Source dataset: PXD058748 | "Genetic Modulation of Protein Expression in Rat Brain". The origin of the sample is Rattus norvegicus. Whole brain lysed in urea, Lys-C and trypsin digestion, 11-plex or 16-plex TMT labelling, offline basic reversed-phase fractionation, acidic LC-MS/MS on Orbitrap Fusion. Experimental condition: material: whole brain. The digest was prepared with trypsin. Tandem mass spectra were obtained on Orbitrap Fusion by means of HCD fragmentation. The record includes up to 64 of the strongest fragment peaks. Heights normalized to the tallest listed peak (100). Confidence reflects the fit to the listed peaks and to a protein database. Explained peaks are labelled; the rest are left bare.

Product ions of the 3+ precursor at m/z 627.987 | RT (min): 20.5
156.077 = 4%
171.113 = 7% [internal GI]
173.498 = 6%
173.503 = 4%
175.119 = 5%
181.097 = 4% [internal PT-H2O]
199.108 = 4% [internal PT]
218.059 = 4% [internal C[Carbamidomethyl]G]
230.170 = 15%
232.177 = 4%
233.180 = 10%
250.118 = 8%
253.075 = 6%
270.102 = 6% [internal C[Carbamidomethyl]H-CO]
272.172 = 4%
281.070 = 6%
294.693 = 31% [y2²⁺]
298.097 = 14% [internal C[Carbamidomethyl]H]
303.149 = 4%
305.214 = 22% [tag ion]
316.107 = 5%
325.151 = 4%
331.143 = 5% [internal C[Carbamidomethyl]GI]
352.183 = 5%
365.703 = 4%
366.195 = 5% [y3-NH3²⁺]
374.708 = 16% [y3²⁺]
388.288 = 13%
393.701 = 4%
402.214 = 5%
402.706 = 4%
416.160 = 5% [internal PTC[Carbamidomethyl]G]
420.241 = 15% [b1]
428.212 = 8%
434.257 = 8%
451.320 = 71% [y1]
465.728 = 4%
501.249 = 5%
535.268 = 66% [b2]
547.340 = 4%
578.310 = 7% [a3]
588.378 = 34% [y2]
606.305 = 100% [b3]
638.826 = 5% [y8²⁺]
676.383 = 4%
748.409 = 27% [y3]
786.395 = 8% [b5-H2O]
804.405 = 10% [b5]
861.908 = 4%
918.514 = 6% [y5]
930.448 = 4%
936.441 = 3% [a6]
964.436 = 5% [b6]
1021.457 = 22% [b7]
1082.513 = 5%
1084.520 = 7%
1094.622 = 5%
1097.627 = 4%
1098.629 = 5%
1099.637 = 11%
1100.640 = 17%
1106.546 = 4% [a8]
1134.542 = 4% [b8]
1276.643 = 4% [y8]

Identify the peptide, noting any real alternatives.
[TMTpro]-DDAPTC[Carbamidomethyl]GIC[Carbamidomethyl]HK[TMTpro]
Certainty: near certain

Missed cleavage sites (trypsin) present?
None.

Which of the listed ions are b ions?
b1, b2, b3, b5, b6, b7 and b8.

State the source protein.
Regulating synaptic membrane exocytosis protein 1 (Rims1, Q9JIR4), residues 134 to 144.